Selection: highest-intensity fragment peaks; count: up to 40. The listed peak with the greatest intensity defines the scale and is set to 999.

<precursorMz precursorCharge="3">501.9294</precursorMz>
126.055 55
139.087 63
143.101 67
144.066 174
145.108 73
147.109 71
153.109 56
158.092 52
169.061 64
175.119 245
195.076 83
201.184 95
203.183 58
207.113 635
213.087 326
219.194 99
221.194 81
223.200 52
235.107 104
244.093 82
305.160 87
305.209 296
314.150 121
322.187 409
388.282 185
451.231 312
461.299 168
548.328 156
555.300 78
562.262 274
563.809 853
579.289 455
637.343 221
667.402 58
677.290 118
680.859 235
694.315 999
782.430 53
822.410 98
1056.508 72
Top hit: [+42.0106]-TSFK[+304.2054]DQEFR (prob. 0.99)
Elemental formula: C60[13C]7H102N17[15N]O21
Error: -0.6 ppm
Share of listed intensity explained: 73%
Bond coverage: 8 of 8
Protein's organism: Phaeodactylum tricornutum
Neutral mass: 1502.766 Da
Residues the ladder does not order: none
Annotated peaks: y1+ at 175.119; y2+ at 322.187; y3+ at 451.231; y4+ at 579.289; y5+ at 694.315; y6++ at 563.809; y7++ at 637.343; y8++ at 680.859; b1+ at 144.066; y1-NH3+ at 158.092; y2-NH3+ at 305.160; y4-NH3+ at 562.262; y5-NH3+ at 677.290; y6-NH3++ at 555.300; b2-H2O+ at 213.087; internal-SF-CO at 207.113; internal-SF at 235.107; internal-DQ at 244.093; internal-SFK[+304.2054]D at 782.430

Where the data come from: The sample analysed here came from Phaeodactylum tricornutum. Experimental condition: material: cells. For digestion, trypsin was used. Spectra from LTQ Orbitrap Velos.